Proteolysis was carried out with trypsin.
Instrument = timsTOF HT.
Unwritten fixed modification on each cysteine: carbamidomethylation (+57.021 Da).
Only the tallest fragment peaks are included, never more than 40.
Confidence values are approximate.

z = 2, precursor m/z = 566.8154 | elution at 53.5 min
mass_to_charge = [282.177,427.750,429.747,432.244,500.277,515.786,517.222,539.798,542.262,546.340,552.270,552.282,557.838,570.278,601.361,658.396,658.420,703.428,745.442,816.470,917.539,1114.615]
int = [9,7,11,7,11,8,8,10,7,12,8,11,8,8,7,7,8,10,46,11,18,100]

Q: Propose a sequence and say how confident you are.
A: QSTASIIN[Deamidated]AVK (confidence 95%)

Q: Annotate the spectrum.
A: 432.244 is y4; 570.278 is b6-H2O; 658.420 is y6; 745.442 is y7; 816.470 is y8; 917.539 is y9

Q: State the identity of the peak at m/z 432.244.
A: The peak at m/z 432.244 is y4: the last 4 residues (NAVK), charge 1+.

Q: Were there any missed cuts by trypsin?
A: The peptide contains none.